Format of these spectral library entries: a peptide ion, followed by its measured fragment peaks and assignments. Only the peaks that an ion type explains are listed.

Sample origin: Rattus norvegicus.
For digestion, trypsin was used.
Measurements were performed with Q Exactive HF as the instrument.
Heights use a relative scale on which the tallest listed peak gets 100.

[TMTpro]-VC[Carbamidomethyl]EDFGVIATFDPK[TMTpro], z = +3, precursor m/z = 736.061
120.0808/29 (imm F)
145.0972/2 (int. AT-CO)
157.1335/2 (int. IA-CO)
173.0921/3 (int. AT)
185.1285/3 (int. IA)
221.1285/4 (int. TF-CO)
235.1080/1 (int. DF-CO)
245.0770/1 (int. ED)
249.1235/2 (int. TF)
263.1028/2 (int. DF)
286.1764/2 (int. IAT)
305.2145/4 (whole tag)
364.1505/3 (int. TFD)
376.2883/1 (a(1))
404.2830/10 (b(1))
405.1077/2 (int. C[Carbamidomethyl]ED)
435.1873/2 (int. ATFD)
451.3201/15 (y(1))
548.3730/100 (y(2))
564.3137/7 (b(2))
645.3892/2 (y(3)-H2O)
663.4003/17 (y(3))
693.3561/7 (b(3))
790.3732/4 (b(4)-H2O)
808.3832/44 (b(4))
810.4685/8 (y(4))
893.5065/1 (y(5)-H2O)
911.5160/7 (y(5))
927.4568/3 (a(5))
937.4426/1 (b(5)-H2O)
955.4519/17 (b(5))
964.5417/2 (y(6)-H2O)
982.5537/5 (y(6))
994.4623/4 (b(6)-H2O)
1012.4732/99 (b(6))
1077.6259/1 (y(7)-H2O)
1083.5472/10 (a(7))
1093.5337/2 (b(7)-H2O)
1095.6375/2 (y(7))
1111.5420/59 (b(7))
1224.6266/7 (b(8))
1295.6638/2 (b(9))
1378.7023/2 (b(10)-H2O)
Posterior probability: 99%

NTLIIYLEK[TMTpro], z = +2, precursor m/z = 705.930
136.0758/13 (imm Y)
188.1031/15 (a(2))
198.0875/25 (b(2)-H2O)
216.0981/62 (b(2))
301.1873/25 (a(3))
305.2147/18 (whole tag)
311.1717/41 (b(3)-H2O)
390.2390/5 (int. IIY)
424.2557/7 (b(4)-H2O)
425.2390/5 (b(4)-NH3)
442.2665/39 (b(4))
451.3204/68 (y(1))
537.3427/4 (b(5)-H2O)
538.3218/3 (b(5)-NH3)
555.3516/5 (b(5))
580.3631/74 (y(2))
693.4475/69 (y(3))
838.5005/4 (y(4)-H2O)
856.5106/100 (y(4))
951.5834/3 (y(5)-H2O)
969.5953/60 (y(5))
1082.6794/16 (y(6))
Posterior probability: 99%

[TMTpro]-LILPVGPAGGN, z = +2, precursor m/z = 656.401
115.0501/1 (y(1)-H2O)
141.1023/8 (int. PA-CO)
155.0815/13 (int. GP)
169.0971/8 (int. PA)
169.1335/5 (int. PV-CO)
173.0557/3 (y(2)-NH3)
190.0822/4 (y(2))
197.1285/2 (int. PV)
226.1187/15 (int. GPA)
230.0772/2 (y(3)-NH3)
247.1037/7 (y(3))
254.1481/13 (int. PVG)
283.1401/10 (int. GPAG)
305.2145/5 (whole tag)
318.1408/2 (y(4))
390.3037/9 (a(1))
398.1670/5 (y(5)-NH3)
415.1937/15 (y(5))
418.2986/35 (b(1))
422.2396/2 (int. PVGPA)
455.1882/3 (y(6)-NH3)
472.2151/19 (y(6))
479.2605/1 (int. PVGPAG)
503.3878/5 (a(2))
531.3826/55 (b(2))
571.2830/1 (y(7))
616.4719/6 (a(3))
644.4668/100 (b(3))
668.3366/7 (y(8))
741.5195/12 (b(4))
812.5928/7 (a(5))
840.5878/23 (b(5))
897.6089/34 (b(6))
Posterior probability: 99%

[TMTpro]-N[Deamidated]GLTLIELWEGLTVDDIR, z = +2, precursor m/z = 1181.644
159.0917/1 (imm W)
175.1189/7 (y(1))
271.1766/1 (y(2)-NH3)
288.2032/43 (y(2))
305.2145/5 (whole tag)
403.2300/11 (y(3))
420.2415/43 (b(1))
477.2626/3 (b(2))
518.2568/2 (y(4))
562.3521/3 (a(3))
590.3469/4 (b(3))
617.3257/2 (y(5))
691.3947/6 (b(4))
718.3736/3 (y(6))
776.4848/2 (a(5))
786.4686/3 (b(5)-H2O)
804.4788/11 (b(5))
831.4572/1 (y(7))
888.4789/16 (y(8))
889.5665/1 (a(6))
917.5628/11 (b(6))
1017.5209/5 (y(9))
1018.6117/1 (a(7))
1046.6056/15 (b(7))
1159.6919/11 (b(8))
1203.6006/9 (y(10))
1316.6827/11 (y(11))
1345.7651/5 (b(9))
1427.7148/1 (y(12)-H2O)
1445.7264/10 (y(12))
1474.8123/5 (b(10))
1531.8322/2 (b(11))
1558.8129/7 (y(13))
1644.9207/1 (b(12))
1671.8962/5 (y(14))
1772.9430/5 (y(15))
1886.0284/1 (y(16))
1925.0416/2 (y(17)-H2O)
1943.0493/37 (y(17))
2058.0762/2 (b(16)-NH3)
2075.0894/3 (b(16))
2362.2820/100 (prec)
Posterior probability: 99%